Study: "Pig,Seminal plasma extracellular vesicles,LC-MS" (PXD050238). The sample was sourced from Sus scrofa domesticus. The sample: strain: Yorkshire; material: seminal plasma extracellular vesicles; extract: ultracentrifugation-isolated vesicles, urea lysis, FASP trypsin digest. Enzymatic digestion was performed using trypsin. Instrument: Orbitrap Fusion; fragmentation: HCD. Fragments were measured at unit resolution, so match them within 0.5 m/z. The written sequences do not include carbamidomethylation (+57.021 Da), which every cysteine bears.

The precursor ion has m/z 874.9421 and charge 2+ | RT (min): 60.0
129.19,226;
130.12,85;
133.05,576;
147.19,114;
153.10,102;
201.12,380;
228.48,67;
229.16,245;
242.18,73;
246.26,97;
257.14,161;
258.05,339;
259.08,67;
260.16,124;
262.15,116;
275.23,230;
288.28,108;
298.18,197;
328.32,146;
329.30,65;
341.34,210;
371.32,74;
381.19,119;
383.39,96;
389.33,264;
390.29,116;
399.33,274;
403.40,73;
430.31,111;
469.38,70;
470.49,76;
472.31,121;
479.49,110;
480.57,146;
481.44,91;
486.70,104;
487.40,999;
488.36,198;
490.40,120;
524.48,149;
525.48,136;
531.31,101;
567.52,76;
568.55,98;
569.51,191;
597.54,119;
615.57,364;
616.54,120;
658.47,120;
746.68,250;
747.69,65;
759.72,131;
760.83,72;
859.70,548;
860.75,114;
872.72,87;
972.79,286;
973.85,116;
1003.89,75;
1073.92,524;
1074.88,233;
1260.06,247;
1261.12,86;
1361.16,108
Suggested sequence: N(deam)LCTWTILMKPDQK (confidence 99%)
PTMs: deamidation on N1
Monoisotopic mass: 1747.8637 Da
Error: +3.4 ppm
Bond coverage: 11 of 13
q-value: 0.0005
Peak identities:
147.19  y1
201.12  a2
229.16  b2
275.23  y2
371.32  b3-H2O
389.33  b3
469.38  y4-H2O
470.49  y4-NH3
472.31  b4-H2O
487.40  y4
488.36  y4+i
490.40  b4
597.54  y5-H2O
615.57  y5
616.54  y5+i
658.47  b5-H2O
746.68  y6
747.69  y6+i
759.72  b6-H2O
760.83  b6-H2O+i
859.70  y7
860.75  y7+i
872.72  b7-H2O
972.79  y8
973.85  y8+i
1003.89  b8
1073.92  y9
1074.88  y9+i
1260.06  y10
1261.12  y10+i
1361.16  y11